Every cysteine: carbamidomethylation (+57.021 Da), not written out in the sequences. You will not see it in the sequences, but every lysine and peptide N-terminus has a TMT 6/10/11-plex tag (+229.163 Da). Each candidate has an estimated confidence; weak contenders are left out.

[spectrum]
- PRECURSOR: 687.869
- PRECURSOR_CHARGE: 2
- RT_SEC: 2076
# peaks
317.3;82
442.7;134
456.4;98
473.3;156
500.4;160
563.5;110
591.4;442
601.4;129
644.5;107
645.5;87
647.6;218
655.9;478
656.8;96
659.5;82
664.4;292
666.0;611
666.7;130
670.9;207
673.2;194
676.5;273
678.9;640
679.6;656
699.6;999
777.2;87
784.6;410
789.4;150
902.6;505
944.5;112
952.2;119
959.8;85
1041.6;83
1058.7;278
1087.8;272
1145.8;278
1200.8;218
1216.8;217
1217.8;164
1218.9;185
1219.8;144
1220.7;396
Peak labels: {"y4+": 473.3, "y7+": 784.6, "y8+": 944.5, "y9+": 1058.7, "b1+": 317.3, "b3+": 591.4, "b5+": 789.4, "b6+": 902.6, "b7+": 959.8, "b8+": 1087.8, "b9+": 1200.8, "y4-NH3+": 456.4, "y9-NH3+": 1041.6, "a3+": 563.5, "parent-H2O++": 678.9}
Peptide: SNCPTIGQIR (confidence 0.99)
Modified residues: only the fixed ones
Chemical formula: C54[13C]4H100N17[15N]O18S
Matched intensity: 36%
Cleavages seen: 8 of 9
Organism: Mus musculus
Measured neutral mass: 1373.723 Da
Residues whose order the peaks leave open: P4-T5

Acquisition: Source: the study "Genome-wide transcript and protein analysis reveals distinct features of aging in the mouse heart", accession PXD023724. Origin (species): Mus musculus. Sample details: strain: Diversity Outbred; material: heart; mixed in run: 10 mice of ages 6, 12 and 18 months, both sexes. Digestion enzyme: trypsin. Acquisition details: instrument Orbitrap Fusion, fragmentation CID. Fragment m/z values are accurate only to about 0.5.